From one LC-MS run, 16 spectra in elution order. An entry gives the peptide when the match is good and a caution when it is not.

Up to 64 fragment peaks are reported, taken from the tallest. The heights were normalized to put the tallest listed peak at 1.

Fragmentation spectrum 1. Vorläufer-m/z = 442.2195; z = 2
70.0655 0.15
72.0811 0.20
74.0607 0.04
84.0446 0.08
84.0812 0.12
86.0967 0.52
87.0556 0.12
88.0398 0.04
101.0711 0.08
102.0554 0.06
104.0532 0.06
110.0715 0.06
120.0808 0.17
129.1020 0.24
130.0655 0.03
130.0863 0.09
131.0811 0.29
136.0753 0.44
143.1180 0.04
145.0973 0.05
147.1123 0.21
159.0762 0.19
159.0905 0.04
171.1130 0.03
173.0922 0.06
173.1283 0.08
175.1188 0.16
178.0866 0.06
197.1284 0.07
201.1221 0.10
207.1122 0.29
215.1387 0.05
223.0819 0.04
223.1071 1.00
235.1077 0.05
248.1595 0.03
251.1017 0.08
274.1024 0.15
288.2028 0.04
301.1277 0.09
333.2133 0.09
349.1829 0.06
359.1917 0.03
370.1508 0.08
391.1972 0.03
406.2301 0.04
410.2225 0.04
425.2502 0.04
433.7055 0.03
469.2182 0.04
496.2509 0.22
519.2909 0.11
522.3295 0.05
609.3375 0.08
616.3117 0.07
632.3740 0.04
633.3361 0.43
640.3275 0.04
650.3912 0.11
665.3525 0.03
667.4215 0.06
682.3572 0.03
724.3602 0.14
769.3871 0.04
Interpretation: SADIFSSR isolated at M+1 (0.95)
Assignments:
86.0967: immonium L/I
131.0811: a2
496.2509: y4
159.0762: b2
120.0808: immonium F
175.1188: y1
274.1024: b3
724.3602: y6
609.3375: y5
349.1829: y3
88.0398: immonium D

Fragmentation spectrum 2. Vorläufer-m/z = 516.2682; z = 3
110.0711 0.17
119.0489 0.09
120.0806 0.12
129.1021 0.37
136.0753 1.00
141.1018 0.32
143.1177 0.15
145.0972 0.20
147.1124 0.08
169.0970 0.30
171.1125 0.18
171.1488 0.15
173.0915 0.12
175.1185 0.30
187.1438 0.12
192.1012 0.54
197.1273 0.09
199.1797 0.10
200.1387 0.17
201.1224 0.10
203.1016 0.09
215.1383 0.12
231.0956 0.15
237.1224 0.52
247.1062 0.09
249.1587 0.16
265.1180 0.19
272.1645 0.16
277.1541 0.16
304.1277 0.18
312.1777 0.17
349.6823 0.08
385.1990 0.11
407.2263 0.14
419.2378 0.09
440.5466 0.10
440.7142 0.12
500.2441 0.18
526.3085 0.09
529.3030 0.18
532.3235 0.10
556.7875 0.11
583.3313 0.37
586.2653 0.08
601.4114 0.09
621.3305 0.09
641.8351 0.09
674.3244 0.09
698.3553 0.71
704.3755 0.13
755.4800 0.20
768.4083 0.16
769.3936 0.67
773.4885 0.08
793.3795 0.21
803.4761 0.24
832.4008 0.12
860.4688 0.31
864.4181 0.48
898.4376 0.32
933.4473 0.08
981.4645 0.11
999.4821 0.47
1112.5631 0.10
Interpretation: YTGIITEAN(deam)GTIHR (0.99)
Assignments:
136.0753: immonium Y
698.3553: y6
769.3936: y7
237.1224: a2
999.4821: y9
583.3313: y5
898.4376: y8
175.1185: y1
265.1180: b2
500.2441: y9++
304.1277: b3-H2O
171.1125: int(GI)
312.1777: y2
110.0711: immonium H
143.1177: int(GI-CO)
231.0956: int(TE)
215.1383: int(IT)
187.1438: int(IT-CO)
440.7142: y8-H2O++
556.7875: y10++
981.4645: y9-H2O
385.1990: y7++
1112.5631: y10
641.8351: y12++
526.3085: y4
197.1273: int(IT-H2O)
247.1062: b2-H2O
203.1016: int(TE-CO)
349.6823: y6++

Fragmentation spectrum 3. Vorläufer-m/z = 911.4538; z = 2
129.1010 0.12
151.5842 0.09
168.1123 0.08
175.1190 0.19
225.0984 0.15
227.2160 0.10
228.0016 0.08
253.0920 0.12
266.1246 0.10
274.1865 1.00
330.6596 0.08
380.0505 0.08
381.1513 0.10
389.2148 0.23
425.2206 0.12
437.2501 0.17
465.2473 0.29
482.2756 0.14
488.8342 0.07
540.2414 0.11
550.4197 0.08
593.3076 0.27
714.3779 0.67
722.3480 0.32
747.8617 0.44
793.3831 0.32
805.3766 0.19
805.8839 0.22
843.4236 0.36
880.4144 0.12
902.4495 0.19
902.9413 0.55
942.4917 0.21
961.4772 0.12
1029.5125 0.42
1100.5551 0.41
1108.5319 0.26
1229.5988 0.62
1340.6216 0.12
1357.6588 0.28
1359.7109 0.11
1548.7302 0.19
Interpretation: none found

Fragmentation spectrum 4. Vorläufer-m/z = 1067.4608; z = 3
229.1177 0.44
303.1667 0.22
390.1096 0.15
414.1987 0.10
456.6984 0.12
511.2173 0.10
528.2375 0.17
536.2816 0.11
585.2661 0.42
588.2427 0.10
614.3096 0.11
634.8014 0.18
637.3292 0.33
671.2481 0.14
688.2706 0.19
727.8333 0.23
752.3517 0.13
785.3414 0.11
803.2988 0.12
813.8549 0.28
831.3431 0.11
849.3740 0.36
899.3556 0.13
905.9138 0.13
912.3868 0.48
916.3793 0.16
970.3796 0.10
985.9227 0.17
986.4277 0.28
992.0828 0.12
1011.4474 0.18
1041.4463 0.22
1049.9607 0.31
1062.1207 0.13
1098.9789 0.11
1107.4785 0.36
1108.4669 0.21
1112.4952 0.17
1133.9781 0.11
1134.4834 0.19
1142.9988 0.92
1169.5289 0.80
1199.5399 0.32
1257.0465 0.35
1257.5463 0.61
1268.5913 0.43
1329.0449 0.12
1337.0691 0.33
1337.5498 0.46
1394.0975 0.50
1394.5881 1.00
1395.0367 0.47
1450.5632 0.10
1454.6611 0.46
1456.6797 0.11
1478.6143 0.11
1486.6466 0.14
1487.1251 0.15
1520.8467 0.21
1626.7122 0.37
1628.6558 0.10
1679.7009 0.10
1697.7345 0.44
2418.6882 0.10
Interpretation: AKNNVYHLEC(cam)FAC(cam)QQC(cam)MHRFC(cam)VGDR (0.25); alternatively DINIEDMVTNC(cam)YSAAHTGTPM(ox)FSVHMSVG (0.05); alternatively DINIEDMVTNC(cam)YSAAHTGTPMFSVHM(ox)SVG (0.05)
Assignments, assuming the first:
1337.5498: y10
986.4277: y15++
1329.0449: y20-NH3++

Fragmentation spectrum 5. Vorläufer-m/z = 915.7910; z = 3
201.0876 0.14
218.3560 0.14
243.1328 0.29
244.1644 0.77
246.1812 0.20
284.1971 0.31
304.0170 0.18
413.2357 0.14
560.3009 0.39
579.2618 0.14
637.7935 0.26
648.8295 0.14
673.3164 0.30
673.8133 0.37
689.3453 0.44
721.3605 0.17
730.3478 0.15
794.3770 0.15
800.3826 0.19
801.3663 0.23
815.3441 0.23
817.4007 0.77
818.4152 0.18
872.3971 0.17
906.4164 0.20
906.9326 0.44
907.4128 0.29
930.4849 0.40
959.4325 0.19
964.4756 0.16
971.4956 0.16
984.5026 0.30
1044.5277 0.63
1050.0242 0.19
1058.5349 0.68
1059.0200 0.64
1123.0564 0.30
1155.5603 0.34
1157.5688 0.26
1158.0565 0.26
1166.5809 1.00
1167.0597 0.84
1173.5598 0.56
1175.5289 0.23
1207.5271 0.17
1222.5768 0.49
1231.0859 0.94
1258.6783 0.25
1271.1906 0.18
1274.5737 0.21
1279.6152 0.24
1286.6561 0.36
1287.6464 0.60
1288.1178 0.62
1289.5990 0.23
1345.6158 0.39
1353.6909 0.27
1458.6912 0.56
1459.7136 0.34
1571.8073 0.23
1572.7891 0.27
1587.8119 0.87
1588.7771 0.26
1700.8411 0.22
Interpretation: AVIESESSAERDALLENLQEGQEVK isolated at M+1 (0.99)
Assignments:
1166.5809: y21++
1231.0859: y22++
817.4007: y7
1058.5349: y19++
1044.5277: y9
1287.6464: y23++
1173.5598: y10
1458.6912: b14
1222.5768: y22-NH3++
689.3453: y6
930.4849: y8
560.3009: y5
1345.6158: b13
673.8133: b13++ M+1
1286.6561: y11
1155.5603: y10-H2O
284.1971: b3
673.3164: b13++
1123.0564: y20++
243.1328: int(IE)
637.7935: b12++
1157.5688: y21-H2O++
1158.0565: y21-NH3++
1571.8073: b15
1700.8411: b16
1274.5737: b12
246.1812: y2
1050.0242: y19-NH3++
800.3826: y7-NH3
971.4956: y17++
964.4756: b18++
201.0876: int(AE)
413.2357: b4

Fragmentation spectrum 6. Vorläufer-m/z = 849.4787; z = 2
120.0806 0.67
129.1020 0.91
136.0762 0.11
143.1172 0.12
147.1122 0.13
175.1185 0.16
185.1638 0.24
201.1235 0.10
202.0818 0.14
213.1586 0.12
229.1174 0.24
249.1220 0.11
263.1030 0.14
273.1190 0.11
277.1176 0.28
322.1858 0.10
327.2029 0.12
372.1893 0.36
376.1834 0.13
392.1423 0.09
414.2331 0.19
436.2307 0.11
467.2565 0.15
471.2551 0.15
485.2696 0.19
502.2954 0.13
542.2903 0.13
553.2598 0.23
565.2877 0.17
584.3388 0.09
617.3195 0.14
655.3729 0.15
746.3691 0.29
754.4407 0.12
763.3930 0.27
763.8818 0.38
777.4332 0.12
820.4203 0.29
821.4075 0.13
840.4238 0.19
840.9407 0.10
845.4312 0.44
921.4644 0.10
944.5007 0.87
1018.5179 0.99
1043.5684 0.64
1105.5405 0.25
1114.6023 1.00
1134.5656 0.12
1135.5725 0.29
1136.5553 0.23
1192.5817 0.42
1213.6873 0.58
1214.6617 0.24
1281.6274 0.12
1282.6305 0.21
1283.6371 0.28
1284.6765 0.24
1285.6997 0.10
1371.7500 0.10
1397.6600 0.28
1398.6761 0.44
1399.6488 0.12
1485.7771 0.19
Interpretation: unassigned

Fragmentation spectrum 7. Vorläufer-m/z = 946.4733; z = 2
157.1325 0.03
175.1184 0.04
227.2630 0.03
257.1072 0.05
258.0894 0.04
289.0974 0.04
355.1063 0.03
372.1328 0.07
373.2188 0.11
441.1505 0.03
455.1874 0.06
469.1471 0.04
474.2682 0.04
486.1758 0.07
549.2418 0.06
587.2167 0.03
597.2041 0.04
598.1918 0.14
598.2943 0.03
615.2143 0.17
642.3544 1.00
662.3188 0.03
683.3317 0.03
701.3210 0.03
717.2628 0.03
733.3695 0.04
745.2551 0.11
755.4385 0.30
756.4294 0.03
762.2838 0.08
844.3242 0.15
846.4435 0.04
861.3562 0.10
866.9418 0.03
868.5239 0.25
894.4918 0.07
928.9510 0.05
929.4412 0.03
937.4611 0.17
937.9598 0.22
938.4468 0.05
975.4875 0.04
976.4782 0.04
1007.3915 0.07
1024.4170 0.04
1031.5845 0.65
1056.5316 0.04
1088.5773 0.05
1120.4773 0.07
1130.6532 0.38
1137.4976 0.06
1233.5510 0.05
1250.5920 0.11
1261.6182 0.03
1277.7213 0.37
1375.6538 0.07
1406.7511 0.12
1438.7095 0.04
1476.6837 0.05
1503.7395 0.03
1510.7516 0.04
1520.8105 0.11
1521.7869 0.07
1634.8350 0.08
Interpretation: ALTETN(deam)GDIELAIENMR isolated at M+1 (0.75)
Assignments:
937.9598: parent-NH3++ M+1
937.4611: parent-NH3++
1375.6538: y12
549.2418: y4
1088.5773: y9
1476.6837: y13
733.3695: y6
846.4435: y7
975.4875: y8
175.1184: y1
662.3188: y5
157.1325: a2

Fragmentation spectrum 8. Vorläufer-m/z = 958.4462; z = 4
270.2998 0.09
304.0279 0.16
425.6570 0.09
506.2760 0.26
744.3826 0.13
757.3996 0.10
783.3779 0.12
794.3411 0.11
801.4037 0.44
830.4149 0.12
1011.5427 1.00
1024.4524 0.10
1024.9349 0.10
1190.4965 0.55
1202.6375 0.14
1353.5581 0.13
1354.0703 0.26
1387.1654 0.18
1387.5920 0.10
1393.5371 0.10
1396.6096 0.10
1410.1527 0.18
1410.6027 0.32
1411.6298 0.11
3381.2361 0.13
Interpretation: STAEGETGHAHGHLEYLEQC(cam)GDPATGLPIGPTGDNLK isolated at M+1 (0.35)
Assignments:
1011.5427: y10
1190.4965: b22++
801.4037: y8
1354.0703: b26++ M+1
506.2760: y10++
744.3826: y7
1353.5581: b26++
1024.4524: b19++

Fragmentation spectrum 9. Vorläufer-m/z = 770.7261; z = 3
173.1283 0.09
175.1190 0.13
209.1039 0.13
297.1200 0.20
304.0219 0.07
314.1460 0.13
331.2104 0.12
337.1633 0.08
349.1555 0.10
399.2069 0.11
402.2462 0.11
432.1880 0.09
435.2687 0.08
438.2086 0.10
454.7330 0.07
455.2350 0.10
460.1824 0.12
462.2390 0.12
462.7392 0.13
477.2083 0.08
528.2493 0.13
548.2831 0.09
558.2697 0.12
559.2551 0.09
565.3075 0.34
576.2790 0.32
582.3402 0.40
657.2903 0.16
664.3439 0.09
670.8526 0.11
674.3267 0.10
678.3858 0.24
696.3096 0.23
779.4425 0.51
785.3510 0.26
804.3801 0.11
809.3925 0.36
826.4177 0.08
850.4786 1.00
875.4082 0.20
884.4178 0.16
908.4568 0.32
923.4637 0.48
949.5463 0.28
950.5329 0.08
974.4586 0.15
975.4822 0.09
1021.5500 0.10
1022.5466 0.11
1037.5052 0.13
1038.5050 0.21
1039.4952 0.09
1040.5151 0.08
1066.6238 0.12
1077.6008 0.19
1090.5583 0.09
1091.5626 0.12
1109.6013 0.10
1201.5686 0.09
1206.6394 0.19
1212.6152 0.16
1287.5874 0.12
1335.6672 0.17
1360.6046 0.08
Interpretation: AHPDFQIVISYNPGYQSLMK isolated at M+2 (0.90)
Assignments:
923.4637: y8
809.3925: b7
908.4568: b8
696.3096: b6
1038.5050: y9 M+1
209.1039: b2
462.7392: y8++ M+1
1037.5052: y9
1287.5874: y11
1091.5626: b10-NH3
462.2390: y8++
1022.5466: b9 M+1
455.2350: b8++ M+1
1021.5500: b9
432.1880: int(YNPG)
1090.5583: b10-H2O
826.4177: y7
454.7330: b8++

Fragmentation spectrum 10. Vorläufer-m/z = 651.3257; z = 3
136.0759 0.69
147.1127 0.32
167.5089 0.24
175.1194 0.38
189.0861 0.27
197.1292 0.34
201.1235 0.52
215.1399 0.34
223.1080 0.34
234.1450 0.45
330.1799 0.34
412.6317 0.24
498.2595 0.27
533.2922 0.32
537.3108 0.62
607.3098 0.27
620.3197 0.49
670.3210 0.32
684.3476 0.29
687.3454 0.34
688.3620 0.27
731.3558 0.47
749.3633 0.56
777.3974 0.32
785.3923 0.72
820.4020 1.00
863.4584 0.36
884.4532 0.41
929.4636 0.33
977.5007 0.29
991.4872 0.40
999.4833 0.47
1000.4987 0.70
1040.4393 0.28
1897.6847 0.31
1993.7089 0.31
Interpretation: MNKAELIEAMAESADISK isolated at M+1 (0.99)
Assignments:
820.4020: y8
1000.4987: b9
749.3633: y7
620.3197: y6
731.3558: y7-H2O
234.1450: y2
687.3454: b6
929.4636: b8
147.1127: y1
670.3210: b6-NH3
533.2922: y5

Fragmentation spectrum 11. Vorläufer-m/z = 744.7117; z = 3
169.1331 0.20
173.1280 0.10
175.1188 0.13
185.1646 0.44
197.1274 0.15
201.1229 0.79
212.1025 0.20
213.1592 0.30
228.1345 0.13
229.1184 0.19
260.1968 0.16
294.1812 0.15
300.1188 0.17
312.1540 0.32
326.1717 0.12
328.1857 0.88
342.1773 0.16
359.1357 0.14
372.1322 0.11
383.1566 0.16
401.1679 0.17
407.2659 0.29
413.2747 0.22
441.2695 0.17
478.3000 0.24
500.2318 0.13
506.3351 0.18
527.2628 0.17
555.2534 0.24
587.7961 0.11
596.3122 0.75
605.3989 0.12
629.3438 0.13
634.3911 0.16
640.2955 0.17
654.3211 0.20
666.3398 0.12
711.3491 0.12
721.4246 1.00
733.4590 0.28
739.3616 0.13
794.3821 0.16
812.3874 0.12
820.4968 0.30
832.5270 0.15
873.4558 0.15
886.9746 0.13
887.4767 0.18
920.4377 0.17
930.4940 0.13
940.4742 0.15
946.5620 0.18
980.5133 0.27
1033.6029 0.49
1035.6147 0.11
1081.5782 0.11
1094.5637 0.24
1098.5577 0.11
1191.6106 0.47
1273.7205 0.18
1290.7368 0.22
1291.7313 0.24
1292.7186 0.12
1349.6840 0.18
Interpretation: DLPVDGWVGTPNC(cam)VSGVAFLK isolated at M+1 (0.99)
Assignments:
721.4246: y7
201.1229: a2
596.3122: y11++
1191.6106: y11
312.1540: int(PVD)
820.4968: y8
407.2659: y3
980.5133: y9
555.2534: int(PVDGW)
478.3000: y4
1094.5637: y10
654.3211: int(PVDGWV)
229.1184: b2
1349.6840: y13
634.3911: y6
260.1968: y2
359.1357: int(DGW)
228.1345: int(GVA)
326.1717: b3
666.3398: y13-H2O++
587.7961: y11-NH3++
372.1322: int(PNC(cam))

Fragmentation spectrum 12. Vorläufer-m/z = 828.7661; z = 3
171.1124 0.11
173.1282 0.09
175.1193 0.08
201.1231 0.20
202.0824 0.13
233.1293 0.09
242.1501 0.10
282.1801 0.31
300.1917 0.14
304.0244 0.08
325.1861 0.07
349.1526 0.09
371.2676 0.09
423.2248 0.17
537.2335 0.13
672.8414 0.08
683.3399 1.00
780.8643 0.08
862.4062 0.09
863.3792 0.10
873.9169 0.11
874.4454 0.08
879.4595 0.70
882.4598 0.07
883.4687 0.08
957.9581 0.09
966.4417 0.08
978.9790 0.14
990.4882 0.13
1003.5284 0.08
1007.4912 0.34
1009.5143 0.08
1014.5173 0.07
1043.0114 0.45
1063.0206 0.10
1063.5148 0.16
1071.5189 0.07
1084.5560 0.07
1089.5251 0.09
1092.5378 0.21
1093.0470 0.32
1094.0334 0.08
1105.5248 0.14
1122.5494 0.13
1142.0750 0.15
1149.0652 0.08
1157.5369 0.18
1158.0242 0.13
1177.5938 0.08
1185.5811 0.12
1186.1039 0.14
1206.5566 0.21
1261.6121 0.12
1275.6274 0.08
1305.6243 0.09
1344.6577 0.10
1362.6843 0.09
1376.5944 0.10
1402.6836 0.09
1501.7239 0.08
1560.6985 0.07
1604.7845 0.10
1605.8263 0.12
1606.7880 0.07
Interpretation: ISVVGIYRDEETLEPVPYFEK isolated at M+1 (0.99)
Assignments:
683.3399: y5
879.4595: y7
1043.0114: y17++
1093.0470: y18++ M+1
282.1801: b3-H2O
1092.5378: y18++
201.1231: b2
423.2248: y3
1142.0750: y19++
300.1917: b3
990.4882: y8-H2O
537.2335: int(PYFE)
1185.5811: y20++
171.1124: int(GI)
1344.6577: b12-H2O
957.9581: y15++
1362.6843: b12
173.1282: a2
672.8414: b12-H2O++

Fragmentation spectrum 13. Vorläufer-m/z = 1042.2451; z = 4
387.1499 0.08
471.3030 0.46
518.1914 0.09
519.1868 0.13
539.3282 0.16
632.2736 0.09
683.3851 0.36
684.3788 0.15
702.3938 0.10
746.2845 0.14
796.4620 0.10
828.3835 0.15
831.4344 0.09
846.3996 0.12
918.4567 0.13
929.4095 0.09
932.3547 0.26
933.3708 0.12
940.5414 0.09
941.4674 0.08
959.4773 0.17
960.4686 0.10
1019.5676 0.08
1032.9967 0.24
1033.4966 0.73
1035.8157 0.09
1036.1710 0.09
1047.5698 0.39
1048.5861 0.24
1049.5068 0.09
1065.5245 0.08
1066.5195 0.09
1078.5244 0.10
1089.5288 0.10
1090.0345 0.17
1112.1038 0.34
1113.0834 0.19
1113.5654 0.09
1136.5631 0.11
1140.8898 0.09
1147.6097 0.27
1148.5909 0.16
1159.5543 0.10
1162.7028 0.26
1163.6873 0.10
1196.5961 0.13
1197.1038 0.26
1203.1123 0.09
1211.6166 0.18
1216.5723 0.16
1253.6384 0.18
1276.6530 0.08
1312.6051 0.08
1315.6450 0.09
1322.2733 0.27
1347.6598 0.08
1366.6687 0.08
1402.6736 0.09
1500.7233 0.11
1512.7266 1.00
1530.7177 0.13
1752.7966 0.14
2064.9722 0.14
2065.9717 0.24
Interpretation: LEDC(cam)PMWSFDGSSTEQAEGSASDC(cam)LLKPVAVIPDPARK isolated at M+2 (0.85); alternatively LEDC(cam)PMWSFDGSSTEQ(deam)AEGSASDC(cam)LLKPVAVIPDPARK isolated at M+1 (0.05)
The extra dalton could be deamidation or an isotope peak.
Assignments, assuming the first:
471.3030: y4
1047.5698: y20++
683.3851: y6
1112.1038: y21++
1147.6097: y22++
932.3547: b7
1162.7028: y11
746.2845: b6
796.4620: y7
1203.1123: y23-NH3++
518.1914: b4

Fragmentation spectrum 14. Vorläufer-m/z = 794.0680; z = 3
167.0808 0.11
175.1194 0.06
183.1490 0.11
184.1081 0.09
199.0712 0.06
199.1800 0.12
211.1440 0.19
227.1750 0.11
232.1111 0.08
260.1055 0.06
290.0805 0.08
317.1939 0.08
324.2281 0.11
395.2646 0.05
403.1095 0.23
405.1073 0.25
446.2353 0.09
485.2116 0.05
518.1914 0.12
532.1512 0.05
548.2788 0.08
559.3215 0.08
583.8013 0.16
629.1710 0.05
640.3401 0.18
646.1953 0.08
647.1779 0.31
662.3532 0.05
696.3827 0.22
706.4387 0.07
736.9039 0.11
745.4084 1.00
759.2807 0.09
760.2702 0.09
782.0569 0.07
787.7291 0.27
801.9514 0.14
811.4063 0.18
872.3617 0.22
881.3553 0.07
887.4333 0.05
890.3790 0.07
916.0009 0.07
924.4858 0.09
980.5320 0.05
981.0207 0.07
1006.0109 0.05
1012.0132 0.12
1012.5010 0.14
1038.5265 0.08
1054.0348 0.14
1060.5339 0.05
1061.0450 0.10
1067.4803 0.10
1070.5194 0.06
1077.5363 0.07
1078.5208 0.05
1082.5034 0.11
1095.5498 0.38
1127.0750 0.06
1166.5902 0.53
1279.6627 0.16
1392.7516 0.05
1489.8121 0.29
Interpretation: QMC(cam)EDLLPLIAGNLDHIEAAR isolated at M+1 (0.99)
Assignments:
745.4084: y14++
1166.5902: y11
1095.5498: y10
647.1779: b5-NH3
1489.8121: y14
787.7291: parent-H2O+++
405.1073: int(C(cam)ED)
403.1095: b3-NH3
872.3617: b7-H2O
696.3827: y6
211.1440: int(LP)
811.4063: y7
640.3401: y12++
583.8013: y11++
1279.6627: y12
801.9514: y15++
199.1800: int(LL-CO)
518.1914: int(C(cam)EDL)
324.2281: int(LLP)
227.1750: int(LL)
1082.5034: b9-H2O
736.9039: y14-NH3++
183.1490: int(LP-CO)
1061.0450: y19++ M+1
759.2807: b6-H2O
924.4858: y8
446.2353: y4
760.2702: b6-NH3
1038.5265: y9
317.1939: y3
559.3215: y5
646.1953: b5-H2O
232.1111: a2
548.2788: y10++
290.0805: int(C(cam)E)
890.3790: b7
1077.5363: y10-H2O
916.0009: y17++
175.1194: y1
260.1055: b2
980.5320: y18++
1060.5339: y19++
532.1512: b4-NH3
1392.7516: y13
395.2646: int(PLIA)
1078.5208: y10-NH3

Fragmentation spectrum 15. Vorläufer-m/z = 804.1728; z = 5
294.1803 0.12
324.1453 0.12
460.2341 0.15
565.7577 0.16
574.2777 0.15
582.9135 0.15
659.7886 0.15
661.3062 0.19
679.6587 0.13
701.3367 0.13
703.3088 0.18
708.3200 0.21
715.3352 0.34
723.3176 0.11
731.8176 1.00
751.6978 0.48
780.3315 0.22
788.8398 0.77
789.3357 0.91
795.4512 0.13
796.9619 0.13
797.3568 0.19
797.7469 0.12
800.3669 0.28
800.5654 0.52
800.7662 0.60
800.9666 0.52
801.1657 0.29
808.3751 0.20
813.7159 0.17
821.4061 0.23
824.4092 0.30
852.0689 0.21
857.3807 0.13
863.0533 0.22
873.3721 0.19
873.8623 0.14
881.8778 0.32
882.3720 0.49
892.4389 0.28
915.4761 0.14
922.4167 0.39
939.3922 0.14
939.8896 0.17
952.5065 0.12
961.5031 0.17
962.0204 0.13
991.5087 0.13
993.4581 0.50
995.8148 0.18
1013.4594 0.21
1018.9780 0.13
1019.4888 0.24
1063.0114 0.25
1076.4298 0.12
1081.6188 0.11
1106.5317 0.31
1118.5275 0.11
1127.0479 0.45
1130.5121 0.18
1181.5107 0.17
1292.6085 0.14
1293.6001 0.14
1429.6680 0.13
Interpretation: TAEKYDLAVDWHPKPLGDTDWN(deam)GSGMHANFSNGPMR isolated at M+1 (0.85); alternatively TAEKYDLAVDWHPKPLGDTDWNGSGMHANFSNGPMR isolated at M+2 (0.05)
The extra dalton could be deamidation or an isotope peak.
Assignments, assuming the first:
731.8176: y14++
789.3357: y15++
800.7662: parent-NH3^5 M+1
800.5654: parent-NH3^5
800.9666: parent-NH3^5 M+2
993.4581: y9
882.3720: y16++
751.6978: b20+++
1127.0479: b20++
922.4167: y8
715.3352: b12++
1106.5317: b10
801.1657: parent-NH3^5 M+3
892.4389: b8
800.3669: parent-H2O^5
821.4061: b7
863.0533: y24+++
780.3315: y15-H2O++
708.3200: b6
852.0689: b22+++
808.3751: y7
661.3062: y6
873.3721: y16-H2O++
1130.5121: y10
703.3088: y13++
939.8896: y17++
813.7159: b21+++
1181.5107: y22++
961.5031: b17++
565.7577: y10++
659.7886: y12++
460.2341: y4
574.2777: y5
1292.6085: b11
873.8623: y16-NH3++
991.5087: b9
1429.6680: b12
324.1453: int(WH)
1076.4298: y20++
723.3176: y14-NH3++
1118.5275: b20-NH3++

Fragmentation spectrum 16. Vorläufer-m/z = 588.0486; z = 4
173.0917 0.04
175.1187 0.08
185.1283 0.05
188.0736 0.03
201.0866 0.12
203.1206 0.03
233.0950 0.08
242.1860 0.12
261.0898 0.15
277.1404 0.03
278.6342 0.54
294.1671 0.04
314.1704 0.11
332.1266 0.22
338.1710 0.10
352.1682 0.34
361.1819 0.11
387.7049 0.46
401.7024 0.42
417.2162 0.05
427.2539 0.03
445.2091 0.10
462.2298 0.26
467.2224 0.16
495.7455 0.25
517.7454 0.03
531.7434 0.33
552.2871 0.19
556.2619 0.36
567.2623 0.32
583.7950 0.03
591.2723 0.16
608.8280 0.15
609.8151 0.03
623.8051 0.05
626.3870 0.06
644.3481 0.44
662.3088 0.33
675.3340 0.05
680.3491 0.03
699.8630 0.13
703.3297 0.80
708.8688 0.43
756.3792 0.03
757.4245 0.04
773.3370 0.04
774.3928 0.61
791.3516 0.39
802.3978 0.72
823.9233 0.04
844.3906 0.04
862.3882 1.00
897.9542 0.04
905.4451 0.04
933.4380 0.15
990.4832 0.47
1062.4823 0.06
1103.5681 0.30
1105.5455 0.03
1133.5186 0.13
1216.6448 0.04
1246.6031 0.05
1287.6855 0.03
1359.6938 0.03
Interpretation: ERFNYVVEAIHKAEAETGER isolated at M+1 (0.85)
Assignments:
862.3882: y8
990.4832: y9
791.3516: y7
662.3088: y6
462.2298: y4
495.7455: y9++
591.2723: y5
314.1704: int(EAI)
361.1819: y3
175.1187: y1
773.3370: y7-H2O

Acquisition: Conditions of this sample: organism: Loripes orbiculatus with symbionts (Candidatus Thiodiazotropha taylori, Shewanella sp.); material: gill tissue; setting: intertidal seagrass sediment. The digesting enzyme was trypsin. Instrument and fragmentation method: Q Exactive HF, HCD.